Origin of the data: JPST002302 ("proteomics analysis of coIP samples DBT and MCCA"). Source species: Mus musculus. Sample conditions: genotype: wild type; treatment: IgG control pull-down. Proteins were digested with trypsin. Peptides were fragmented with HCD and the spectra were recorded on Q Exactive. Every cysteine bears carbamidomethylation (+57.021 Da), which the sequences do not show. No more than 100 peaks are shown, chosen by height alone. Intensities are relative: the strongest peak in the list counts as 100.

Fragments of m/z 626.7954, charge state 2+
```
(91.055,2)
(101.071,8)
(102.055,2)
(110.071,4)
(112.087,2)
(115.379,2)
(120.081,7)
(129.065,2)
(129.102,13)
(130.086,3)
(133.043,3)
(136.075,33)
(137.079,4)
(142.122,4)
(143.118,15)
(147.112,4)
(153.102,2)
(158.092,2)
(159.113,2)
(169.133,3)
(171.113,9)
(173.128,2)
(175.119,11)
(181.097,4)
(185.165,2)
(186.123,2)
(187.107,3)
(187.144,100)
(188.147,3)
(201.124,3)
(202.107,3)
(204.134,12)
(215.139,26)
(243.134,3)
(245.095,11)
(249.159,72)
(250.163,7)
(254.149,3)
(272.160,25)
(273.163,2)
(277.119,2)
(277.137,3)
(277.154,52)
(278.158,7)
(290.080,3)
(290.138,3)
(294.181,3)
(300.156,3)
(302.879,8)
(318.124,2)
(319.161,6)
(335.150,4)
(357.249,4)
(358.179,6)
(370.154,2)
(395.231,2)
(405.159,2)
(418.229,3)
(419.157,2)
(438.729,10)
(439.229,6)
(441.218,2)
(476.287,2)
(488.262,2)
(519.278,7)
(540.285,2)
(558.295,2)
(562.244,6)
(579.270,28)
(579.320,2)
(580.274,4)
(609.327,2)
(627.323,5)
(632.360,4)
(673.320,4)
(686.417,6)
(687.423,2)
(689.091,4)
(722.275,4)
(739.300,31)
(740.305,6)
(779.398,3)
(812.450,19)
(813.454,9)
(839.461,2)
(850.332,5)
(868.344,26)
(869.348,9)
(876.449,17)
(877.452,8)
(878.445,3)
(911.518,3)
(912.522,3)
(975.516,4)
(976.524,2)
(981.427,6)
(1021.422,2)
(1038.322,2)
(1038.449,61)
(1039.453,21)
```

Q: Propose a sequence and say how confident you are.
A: TLGLECPFCR
Estimated confidence: high

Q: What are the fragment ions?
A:
y1 +R 175.119
y2 +C 335.150
y4 +PF 579.270
y5 +C 739.300
y5++ 370.154
y6 +E 868.344
y7 +L 981.427
y8 +G 1038.449
b2 +TL 215.139
b3 +G 272.160
y1-NH3 158.092
y2-NH3 318.124
y4-NH3 562.244
y5-NH3 722.275
y6-H2O 850.332
y8-NH3 1021.422
b3-H2O 254.149
a2 187.144
int LG-CO 143.118
int LG 171.113
int LE 243.134
int EC 290.080
int GLE 300.156
int CPF 405.159
imm(E) 102.055
imm(R-NH3) 112.087
imm(F) 120.081
imm(C(cam)) 133.043
a2 13C 188.147
b3 13C 273.163
y4 13C 580.274
y5 13C 740.305
y6 13C 869.348
y8 13C 1039.453
Likely also present: YIVPM[Oxidation]ITVDGK [z=2] - y1 147.112, y2 204.134, b2 277.154, y3 319.161, y4 418.229, y5 519.278, y6 632.360, y7 779.398, y8 876.449, y9 975.516